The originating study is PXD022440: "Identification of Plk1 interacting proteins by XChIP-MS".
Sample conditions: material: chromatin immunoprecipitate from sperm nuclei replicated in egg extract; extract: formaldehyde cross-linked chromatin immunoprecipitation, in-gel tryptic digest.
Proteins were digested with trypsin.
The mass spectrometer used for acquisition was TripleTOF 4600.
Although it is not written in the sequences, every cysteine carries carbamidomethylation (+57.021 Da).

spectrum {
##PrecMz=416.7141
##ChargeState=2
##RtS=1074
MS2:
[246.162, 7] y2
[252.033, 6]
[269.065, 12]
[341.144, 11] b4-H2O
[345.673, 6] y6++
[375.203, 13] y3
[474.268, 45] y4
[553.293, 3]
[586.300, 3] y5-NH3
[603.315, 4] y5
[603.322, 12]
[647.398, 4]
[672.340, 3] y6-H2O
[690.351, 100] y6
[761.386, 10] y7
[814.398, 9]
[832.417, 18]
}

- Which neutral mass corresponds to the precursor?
  Multiplying (m/z − 1.00728) by 2 gives a neutral mass of 831.414 Da.

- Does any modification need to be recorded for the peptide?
  No modifications to list.

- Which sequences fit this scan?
  AASEVEAR, 0.99

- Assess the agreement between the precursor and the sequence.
  That is an error of +6.0 ppm, since the calculated m/z is 416.7116.

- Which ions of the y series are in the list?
  y2, y3, y4, y5, y6 and y7.